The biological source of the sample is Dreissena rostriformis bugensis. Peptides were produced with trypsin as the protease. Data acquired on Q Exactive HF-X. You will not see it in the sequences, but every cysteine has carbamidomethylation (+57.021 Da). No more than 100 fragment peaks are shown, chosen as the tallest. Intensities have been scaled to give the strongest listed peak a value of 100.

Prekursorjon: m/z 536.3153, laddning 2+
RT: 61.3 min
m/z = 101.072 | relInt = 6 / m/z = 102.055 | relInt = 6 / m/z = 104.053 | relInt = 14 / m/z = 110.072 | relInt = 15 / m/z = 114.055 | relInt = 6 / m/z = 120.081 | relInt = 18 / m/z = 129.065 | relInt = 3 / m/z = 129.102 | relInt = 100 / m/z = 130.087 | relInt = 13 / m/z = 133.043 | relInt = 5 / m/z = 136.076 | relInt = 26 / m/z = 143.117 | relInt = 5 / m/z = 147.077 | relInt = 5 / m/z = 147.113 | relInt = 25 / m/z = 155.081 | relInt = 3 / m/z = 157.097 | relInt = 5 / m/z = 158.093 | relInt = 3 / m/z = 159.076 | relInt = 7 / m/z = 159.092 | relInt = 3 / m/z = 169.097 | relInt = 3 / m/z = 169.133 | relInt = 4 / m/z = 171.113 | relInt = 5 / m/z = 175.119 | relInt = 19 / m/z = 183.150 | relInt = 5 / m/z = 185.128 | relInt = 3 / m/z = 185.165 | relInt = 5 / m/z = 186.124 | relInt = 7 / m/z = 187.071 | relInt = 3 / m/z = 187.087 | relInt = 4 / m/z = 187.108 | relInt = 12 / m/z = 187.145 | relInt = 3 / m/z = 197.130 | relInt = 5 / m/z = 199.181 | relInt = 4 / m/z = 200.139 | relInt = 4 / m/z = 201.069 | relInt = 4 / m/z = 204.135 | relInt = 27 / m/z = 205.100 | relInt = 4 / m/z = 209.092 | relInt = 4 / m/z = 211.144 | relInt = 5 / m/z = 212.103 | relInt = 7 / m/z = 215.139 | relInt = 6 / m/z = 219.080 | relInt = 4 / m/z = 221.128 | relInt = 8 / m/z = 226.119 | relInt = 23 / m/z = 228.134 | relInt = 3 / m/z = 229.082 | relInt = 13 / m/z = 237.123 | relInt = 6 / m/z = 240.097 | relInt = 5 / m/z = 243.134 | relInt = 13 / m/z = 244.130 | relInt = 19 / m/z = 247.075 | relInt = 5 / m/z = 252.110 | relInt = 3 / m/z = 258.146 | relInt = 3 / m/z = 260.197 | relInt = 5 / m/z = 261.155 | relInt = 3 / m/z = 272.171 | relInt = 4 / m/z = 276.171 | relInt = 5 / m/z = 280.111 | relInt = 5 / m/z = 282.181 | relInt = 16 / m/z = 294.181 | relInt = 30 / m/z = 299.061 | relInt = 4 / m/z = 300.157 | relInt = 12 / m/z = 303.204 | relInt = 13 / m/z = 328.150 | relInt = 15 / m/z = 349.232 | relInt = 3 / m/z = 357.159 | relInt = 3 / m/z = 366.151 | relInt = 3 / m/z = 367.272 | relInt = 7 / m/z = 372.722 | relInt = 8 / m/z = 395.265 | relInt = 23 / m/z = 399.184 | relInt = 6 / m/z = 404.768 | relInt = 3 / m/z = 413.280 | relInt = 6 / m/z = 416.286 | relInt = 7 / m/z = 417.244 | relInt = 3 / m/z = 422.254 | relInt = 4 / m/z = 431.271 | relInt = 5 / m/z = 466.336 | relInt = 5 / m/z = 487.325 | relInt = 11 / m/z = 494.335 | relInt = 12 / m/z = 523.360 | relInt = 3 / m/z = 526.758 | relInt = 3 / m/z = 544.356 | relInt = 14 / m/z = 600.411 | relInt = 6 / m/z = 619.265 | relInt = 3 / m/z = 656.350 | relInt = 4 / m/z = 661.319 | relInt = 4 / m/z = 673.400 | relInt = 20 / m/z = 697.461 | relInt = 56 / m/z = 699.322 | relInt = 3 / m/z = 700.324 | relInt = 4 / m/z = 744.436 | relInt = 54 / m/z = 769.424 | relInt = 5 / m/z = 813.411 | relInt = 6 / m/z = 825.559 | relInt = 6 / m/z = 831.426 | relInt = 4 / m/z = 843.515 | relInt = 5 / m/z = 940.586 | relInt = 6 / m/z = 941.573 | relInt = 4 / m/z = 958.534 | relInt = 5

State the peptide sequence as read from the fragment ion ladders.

The precursor at m/z 536.3153, charge 2+, has a neutral mass of 1070.616 Da.

Reading from the C-terminal end, the y series starts at water plus a proton (19.018):
y1 147.113: +128.095 = K
y2 204.135: +57.022 = G
y3 303.204: +99.069 = V
y4 416.286: +113.082 = L/I
y5 487.325: +71.039 = A
y6 600.411: +113.086 = L/I
y7 697.461: +97.050 = P
y8 825.559: +128.098 = K
y9 940.586: +115.027 = D
The last y ion falls 131.04 short of MH+, which corresponds to M

The b ions, taken from the N-terminus, build up from a proton (1.007):
b2 247.075: +246.068 = a gap that may be D + M (this step gives no order)
b ion 656.350: +409.275 = an open gap
b ion 769.424: +113.074 = L/I
From the last b ion to the whole peptide (MH+ - H2O): 284.19 = a gap that may be K + R (this step gives no order)

Peptide match MDKPLALVGK; calc. mass 1070.616 Da. The mass differences alone cannot distinguish L from I.

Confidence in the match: 0.99
Fragment annotation:
m/z 104.053: imm M
m/z 129.102: y1-H2O
m/z 130.087: y1-NH3
m/z 147.113: y1
m/z 186.124: y2-H2O
m/z 187.108: y2-NH3
m/z 204.135: y2
m/z 219.080: a2
m/z 247.075: b2
m/z 282.181: int PLA
m/z 303.204: y3
m/z 349.232: y7^2+
m/z 357.159: b3-H2O
m/z 395.265: int PLAL
m/z 404.768: y8-NH3^2+
m/z 413.280: y8^2+
m/z 416.286: y4
m/z 487.325: y5
m/z 494.335: int PLALV
m/z 600.411: y6
m/z 656.350: b6
m/z 697.461: y7
m/z 769.424: b7
m/z 825.559: y8
m/z 940.586: y9